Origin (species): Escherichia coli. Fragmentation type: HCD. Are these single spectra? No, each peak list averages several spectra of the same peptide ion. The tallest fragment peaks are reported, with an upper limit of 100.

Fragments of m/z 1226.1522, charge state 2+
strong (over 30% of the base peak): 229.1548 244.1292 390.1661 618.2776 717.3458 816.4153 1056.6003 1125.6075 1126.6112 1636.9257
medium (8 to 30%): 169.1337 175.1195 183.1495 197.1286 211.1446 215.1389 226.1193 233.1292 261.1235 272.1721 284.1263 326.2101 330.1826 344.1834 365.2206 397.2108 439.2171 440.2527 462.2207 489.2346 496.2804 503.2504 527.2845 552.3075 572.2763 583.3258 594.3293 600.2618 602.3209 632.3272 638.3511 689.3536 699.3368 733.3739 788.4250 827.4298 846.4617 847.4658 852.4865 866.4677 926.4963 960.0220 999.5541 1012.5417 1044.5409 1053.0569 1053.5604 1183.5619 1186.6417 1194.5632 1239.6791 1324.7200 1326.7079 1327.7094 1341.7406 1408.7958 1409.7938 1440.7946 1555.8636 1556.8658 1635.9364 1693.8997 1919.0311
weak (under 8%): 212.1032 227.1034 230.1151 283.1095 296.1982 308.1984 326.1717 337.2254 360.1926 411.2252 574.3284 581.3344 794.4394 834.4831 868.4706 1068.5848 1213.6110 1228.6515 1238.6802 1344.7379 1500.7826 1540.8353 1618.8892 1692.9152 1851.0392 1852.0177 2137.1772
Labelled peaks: y1+ = 175.1195 | y2+ = 272.1721 | y9+ = 1125.6075 | y10+ = 1238.6802 | y12+ = 1408.7958 | y13+ = 1555.8636 | y14+ = 1692.9152 | b10+ = 1213.6110 | b11+ = 1326.7079 | y4-H2O+ = 496.2804 | b3-H2O+ = 330.1826 | y9+ isotope = 1126.6112 | b11+ isotope = 1327.7094 | y12+ isotope = 1409.7938 | y14+ isotope = 1693.8997
Best match: ISFWPQHFGLIPQWVTLEPR
Reliability: probable
Other candidates: nothing close